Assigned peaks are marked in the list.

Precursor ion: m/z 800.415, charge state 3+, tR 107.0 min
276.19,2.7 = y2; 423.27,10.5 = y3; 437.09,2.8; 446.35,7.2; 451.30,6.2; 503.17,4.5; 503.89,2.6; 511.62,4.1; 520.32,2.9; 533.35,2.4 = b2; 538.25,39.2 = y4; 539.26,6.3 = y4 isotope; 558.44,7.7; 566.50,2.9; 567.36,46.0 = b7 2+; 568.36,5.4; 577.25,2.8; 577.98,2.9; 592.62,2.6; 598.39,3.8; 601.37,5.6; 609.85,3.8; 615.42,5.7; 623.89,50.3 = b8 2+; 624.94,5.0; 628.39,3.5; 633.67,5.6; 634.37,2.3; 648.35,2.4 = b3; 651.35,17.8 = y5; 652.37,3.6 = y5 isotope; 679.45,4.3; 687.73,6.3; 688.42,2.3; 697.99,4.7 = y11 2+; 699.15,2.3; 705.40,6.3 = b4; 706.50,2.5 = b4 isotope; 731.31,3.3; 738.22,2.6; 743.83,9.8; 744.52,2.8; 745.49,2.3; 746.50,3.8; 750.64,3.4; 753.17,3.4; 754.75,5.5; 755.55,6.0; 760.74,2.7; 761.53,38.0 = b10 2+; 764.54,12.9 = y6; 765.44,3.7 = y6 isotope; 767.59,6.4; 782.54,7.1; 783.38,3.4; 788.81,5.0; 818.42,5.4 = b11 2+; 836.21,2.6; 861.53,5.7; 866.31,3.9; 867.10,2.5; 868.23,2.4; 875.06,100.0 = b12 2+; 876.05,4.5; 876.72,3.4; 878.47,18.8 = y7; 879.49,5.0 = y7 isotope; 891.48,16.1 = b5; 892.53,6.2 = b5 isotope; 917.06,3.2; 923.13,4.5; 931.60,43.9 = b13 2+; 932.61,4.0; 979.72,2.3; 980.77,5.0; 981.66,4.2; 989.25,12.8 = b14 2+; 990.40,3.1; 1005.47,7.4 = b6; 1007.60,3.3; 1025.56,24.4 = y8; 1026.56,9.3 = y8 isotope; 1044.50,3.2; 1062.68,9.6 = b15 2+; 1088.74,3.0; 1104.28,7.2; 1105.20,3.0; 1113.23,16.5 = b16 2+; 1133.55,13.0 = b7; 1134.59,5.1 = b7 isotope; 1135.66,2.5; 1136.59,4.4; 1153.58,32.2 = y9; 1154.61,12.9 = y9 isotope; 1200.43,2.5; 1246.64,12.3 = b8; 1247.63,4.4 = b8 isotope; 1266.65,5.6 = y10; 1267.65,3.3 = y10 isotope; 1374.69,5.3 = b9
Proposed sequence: (tmtpro)-LDDGWNQIQFNLLDFTR
Posterior probability: 99%
Modified residues: a TMTpro tag on the N-terminus
Molecular formula: C103[13C]7H164N26[15N]2O32
Theoretical neutral mass: 2398.2242 Da
Explained intensity: 71%
Bond coverage: 15 of 16
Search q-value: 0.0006
Source protein: Cilia- and flagella-associated protein 20 (CFAP20, Q9Y6A4)
Species: Homo sapiens
Precursor neutral mass: 2398.223 Da

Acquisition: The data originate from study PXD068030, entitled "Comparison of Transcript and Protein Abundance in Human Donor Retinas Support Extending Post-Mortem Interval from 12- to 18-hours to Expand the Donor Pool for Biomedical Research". The origin of the sample is Homo sapiens. The sample: material: retina (macular punch inferior to fovea); mixed in multiplex: post-mortem interval 12 h and 18 h, 7 donors; fraction: high pH fraction 31% acetonitrile. The sample was digested using trypsin. Spectra were acquired by CID fragmentation; the instrument was Orbitrap Eclipse. Expect fragment mass errors of up to 0.5 m/z.